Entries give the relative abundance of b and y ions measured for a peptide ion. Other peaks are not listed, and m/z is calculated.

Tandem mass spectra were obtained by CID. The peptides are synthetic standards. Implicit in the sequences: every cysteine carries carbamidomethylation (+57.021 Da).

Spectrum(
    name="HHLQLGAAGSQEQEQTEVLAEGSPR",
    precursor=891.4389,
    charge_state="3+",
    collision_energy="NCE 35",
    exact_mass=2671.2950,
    peak_list={272.172: (7, "y2"), 273.138: (1, "y5²⁺"), 275.125: (2, "b2"), 359.204: (8, "y3"), 388.209: (2, "b3"), 414.732: (3, "y8²⁺"), 416.225: (28, "y4"), 443.238: (4, "b9²⁺"), 486.754: (1, "b10²⁺"), 516.268: (7, "b4"), 545.268: (40, "y5"), 550.783: (1, "b11²⁺"), 615.305: (8, "b12²⁺"), 616.305: (56, "y6"), 629.352: (8, "b5"), 658.328: (2, "y12²⁺"), 679.334: (23, "b13²⁺"), 686.373: (3, "b6"), 722.357: (3, "y13²⁺"), 729.389: (56, "y7"), 743.855: (41, "b14²⁺"), 757.410: (10, "b7"), 786.879: (4, "y14²⁺"), 807.885: (38, "b15²⁺"), 828.457: (45, "y8"), 858.408: (34, "b16²⁺"), 885.469: (2, "b9"), 922.935: (48, "y17²⁺"), 957.500: (23, "y9"), 958.453: (26, "y18²⁺"), 972.501: (98, "b10"), 993.972: (2, "y19²⁺"), 1022.483: (4, "y20²⁺"), 1029.006: (100, "b19²⁺"), 1058.548: (17, "y10"), 1064.525: (74, "b20²⁺"), 1079.025: (7, "y21²⁺"), 1100.560: (4, "b11"), 1129.046: (90, "b21²⁺"), 1143.054: (2, "y22²⁺"), 1157.557: (32, "b22²⁺"), 1186.606: (16, "y11"), 1201.073: (47, "b23²⁺"), 1229.602: (6, "b12"), 1315.649: (9, "y12"), 1357.661: (5, "b13"), 1443.707: (3, "y13"), 1486.703: (3, "b14"), 1572.750: (2, "y14")}
)

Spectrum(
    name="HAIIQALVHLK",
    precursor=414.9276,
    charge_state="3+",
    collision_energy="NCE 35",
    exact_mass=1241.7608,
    peak_list={130.602: (2, "y2²⁺"), 147.113: (4, "y1"), 199.132: (6, "y3²⁺"), 209.103: (10, "b2"), 218.139: (3, "b4²⁺"), 248.666: (5, "y4²⁺"), 260.197: (12, "y2"), 282.169: (49, "b5²⁺"), 305.208: (25, "y5²⁺"), 317.687: (33, "b6²⁺"), 322.187: (22, "b3"), 340.726: (33, "y6²⁺"), 374.229: (6, "b7²⁺"), 397.256: (34, "y3"), 404.756: (8, "y7²⁺"), 435.271: (68, "b4"), 461.298: (2, "y8²⁺"), 492.293: (26, "b9²⁺"), 496.324: (100, "y4"), 517.840: (10, "y9²⁺"), 548.835: (19, "b10²⁺"), 553.358: (12, "y10²⁺"), 563.330: (38, "b5"), 609.408: (57, "y5"), 634.367: (65, "b6"), 680.445: (82, "y6"), 747.451: (8, "b7"), 808.504: (2, "y7"), 846.520: (3, "b8")}
)

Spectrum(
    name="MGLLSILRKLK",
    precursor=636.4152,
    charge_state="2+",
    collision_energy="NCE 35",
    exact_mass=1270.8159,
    peak_list={189.069: (6, "b2"), 260.197: (15, "y2"), 302.153: (30, "b3"), 388.292: (9, "y3"), 415.237: (3, "b4"), 429.300: (3, "y7²⁺"), 485.842: (27, "y8²⁺"), 502.269: (3, "b5"), 506.820: (15, "b9²⁺"), 542.384: (88, "y9²⁺"), 544.393: (18, "y4"), 563.362: (100, "b10²⁺"), 570.895: (18, "y10²⁺"), 615.353: (21, "b6"), 657.477: (21, "y5"), 728.438: (3, "b7"), 770.561: (15, "y6"), 857.593: (52, "y7"), 884.539: (15, "b8"), 970.677: (12, "y8"), 1012.634: (33, "b9"), 1083.761: (12, "y9"), 1125.718: (27, "b10")}
)

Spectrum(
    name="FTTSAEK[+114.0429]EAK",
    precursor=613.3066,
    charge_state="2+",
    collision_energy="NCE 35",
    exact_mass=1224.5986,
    peak_list={218.150: (12, "y2"), 249.123: (21, "b2"), 347.193: (8, "y3"), 350.171: (1, "b3"), 395.209: (1, "y6²⁺"), 437.203: (7, "b4"), 438.725: (2, "y7²⁺"), 489.249: (100, "y8²⁺"), 508.240: (6, "b5"), 539.772: (34, "y9²⁺"), 589.330: (35, "y4"), 637.283: (5, "b6"), 718.373: (51, "y5"), 789.410: (48, "y6"), 876.442: (59, "y7"), 879.421: (13, "b7"), 977.490: (96, "y8"), 1008.463: (24, "b8"), 1078.537: (3, "y9"), 1079.500: (24, "b9")}
)

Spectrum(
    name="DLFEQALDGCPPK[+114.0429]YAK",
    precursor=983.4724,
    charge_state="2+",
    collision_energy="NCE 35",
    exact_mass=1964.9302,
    peak_list={376.187: (2, "b3"), 381.213: (6, "y3"), 505.229: (3, "b4"), 623.351: (2, "y4"), 633.288: (3, "b5"), 704.325: (16, "b6"), 720.404: (7, "y5"), 731.361: (2, "y12²⁺"), 795.883: (3, "y13²⁺"), 817.457: (100, "y6"), 869.417: (6, "y14²⁺"), 874.901: (1, "b14²⁺"), 932.436: (13, "b8"), 989.457: (1, "b9"), 1034.509: (45, "y8"), 1149.488: (49, "b10"), 1262.620: (19, "y10"), 1333.657: (16, "y11"), 1461.715: (3, "y12"), 1585.732: (5, "b13"), 1748.795: (2, "b14"), 1819.832: (1, "b15")}
)

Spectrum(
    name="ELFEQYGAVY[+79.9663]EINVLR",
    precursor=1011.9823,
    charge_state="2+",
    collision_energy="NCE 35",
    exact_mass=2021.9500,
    peak_list={288.203: (3, "y2"), 387.271: (6, "y3"), 390.202: (3, "b3"), 501.314: (34, "y4"), 519.245: (5, "b4"), 543.273: (3, "y8²⁺"), 578.792: (1, "y9²⁺"), 607.302: (5, "y10²⁺"), 614.398: (7, "y5"), 647.304: (7, "b5"), 688.834: (3, "y11²⁺"), 743.441: (27, "y6"), 752.863: (11, "y12²⁺"), 810.367: (22, "b6"), 817.385: (13, "y13²⁺"), 867.388: (12, "b7"), 890.919: (35, "y14²⁺"), 938.425: (32, "b8"), 947.461: (13, "y15²⁺"), 986.471: (100, "y7"), 1037.494: (29, "b9"), 1085.539: (60, "y8"), 1156.576: (22, "y9"), 1213.598: (87, "y10"), 1280.523: (14, "b10"), 1376.661: (58, "y11"), 1409.566: (4, "b11"), 1504.720: (8, "y12"), 1522.650: (18, "b12"), 1633.762: (2, "y13"), 1636.693: (5, "b13"), 1735.761: (11, "b14"), 1780.831: (4, "y14"), 1848.846: (10, "b15"), 1893.915: (1, "y15")}
)

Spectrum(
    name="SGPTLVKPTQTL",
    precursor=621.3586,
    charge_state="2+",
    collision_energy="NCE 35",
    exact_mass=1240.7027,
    peak_list={233.150: (10, "y2"), 343.161: (4, "b4"), 344.205: (2, "y6²⁺"), 361.208: (2, "y3"), 393.740: (4, "y7²⁺"), 441.258: (1, "b9²⁺"), 456.245: (31, "b5"), 462.256: (1, "y4"), 500.806: (2, "y9²⁺"), 505.287: (3, "b10²⁺"), 549.332: (39, "y10²⁺"), 555.314: (72, "b6"), 559.309: (30, "y5"), 577.843: (2, "y11²⁺"), 683.409: (14, "b7"), 687.404: (59, "y6"), 786.472: (100, "y7"), 881.509: (8, "b9"), 899.556: (10, "y8"), 1000.604: (2, "y9"), 1009.568: (33, "b10"), 1110.615: (1, "b11")}
)

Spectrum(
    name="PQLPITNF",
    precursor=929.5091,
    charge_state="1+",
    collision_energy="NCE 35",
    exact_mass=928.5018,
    peak_list={339.203: (9, "b3"), 381.177: (8, "y3"), 436.255: (3, "b4"), 549.340: (16, "b5"), 591.314: (100, "y5"), 650.387: (13, "b6"), 704.398: (38, "y6"), 764.430: (26, "b7")}
)

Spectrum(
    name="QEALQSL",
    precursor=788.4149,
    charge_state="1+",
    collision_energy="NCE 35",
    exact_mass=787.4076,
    peak_list={258.108: (6, "b2"), 329.146: (44, "b3"), 347.193: (25, "y3"), 442.230: (56, "b4"), 460.277: (14, "y4"), 531.314: (25, "y5"), 570.288: (100, "b5"), 657.320: (85, "b6"), 660.356: (2, "y6")}
)

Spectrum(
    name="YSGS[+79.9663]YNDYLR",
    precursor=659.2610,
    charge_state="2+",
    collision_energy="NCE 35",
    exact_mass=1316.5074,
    peak_list={251.103: (51, "b2"), 288.203: (29, "y2"), 308.124: (5, "b3"), 422.203: (1, "y6²⁺"), 451.266: (79, "y3"), 475.122: (10, "b4"), 505.703: (6, "y7²⁺"), 534.213: (7, "y8²⁺"), 566.293: (41, "y4"), 577.729: (44, "y9²⁺"), 638.186: (31, "b5"), 680.336: (100, "y5"), 752.229: (13, "b6"), 843.400: (71, "y6"), 867.256: (44, "b7"), 1010.398: (22, "y7"), 1030.319: (5, "b8"), 1067.419: (73, "y8"), 1143.403: (5, "b9"), 1154.451: (25, "y9")}
)

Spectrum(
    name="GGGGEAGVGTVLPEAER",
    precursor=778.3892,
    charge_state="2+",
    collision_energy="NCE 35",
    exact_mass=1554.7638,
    peak_list={304.162: (1, "y2"), 375.199: (5, "y3"), 429.173: (5, "b6"), 486.194: (5, "b7"), 504.241: (3, "y4"), 585.263: (27, "b8"), 599.825: (2, "y12²⁺"), 601.294: (100, "y5"), 642.284: (6, "b9"), 664.346: (4, "y13²⁺"), 692.857: (4, "y14²⁺"), 714.378: (73, "y6"), 721.368: (4, "y15²⁺"), 743.332: (7, "b10"), 749.878: (6, "y16²⁺"), 813.446: (18, "y7"), 842.400: (19, "b11"), 914.494: (19, "y8"), 955.484: (43, "b12"), 971.516: (96, "y9"), 1052.537: (3, "b13"), 1070.584: (15, "y10"), 1127.605: (23, "y11"), 1181.580: (4, "b14"), 1198.643: (9, "y12"), 1252.617: (2, "b15"), 1381.659: (3, "b16")}
)

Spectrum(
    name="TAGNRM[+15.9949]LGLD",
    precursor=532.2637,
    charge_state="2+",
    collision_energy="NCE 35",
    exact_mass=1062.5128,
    peak_list={173.092: (4, "b2"), 230.114: (1, "b3"), 247.129: (7, "y2"), 304.150: (16, "y3"), 344.156: (2, "b4"), 380.692: (2, "b7²⁺"), 409.203: (10, "b8²⁺"), 417.234: (100, "y4"), 446.221: (32, "y8²⁺"), 465.745: (82, "b9²⁺"), 481.740: (4, "y9²⁺"), 500.258: (15, "b5"), 564.270: (2, "y5"), 647.293: (6, "b6"), 720.371: (3, "y6"), 760.377: (22, "b7"), 817.398: (15, "b8"), 834.414: (1, "y7"), 891.435: (17, "y8"), 930.483: (2, "b9")}
)

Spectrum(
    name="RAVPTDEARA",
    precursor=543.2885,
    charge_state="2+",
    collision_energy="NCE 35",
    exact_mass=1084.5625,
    peak_list={228.146: (4, "b2"), 246.156: (14, "y2"), 317.193: (58, "y3"), 327.214: (10, "b3"), 380.185: (4, "y7²⁺"), 420.714: (3, "b8²⁺"), 424.267: (3, "b4"), 429.719: (7, "y8²⁺"), 446.236: (72, "y4"), 465.238: (7, "y9²⁺"), 498.765: (100, "b9²⁺"), 525.314: (30, "b5"), 561.263: (4, "y5"), 640.341: (96, "b6"), 759.363: (18, "y7"), 769.384: (63, "b7"), 840.421: (7, "b8"), 858.432: (6, "y8"), 929.469: (10, "y9")}
)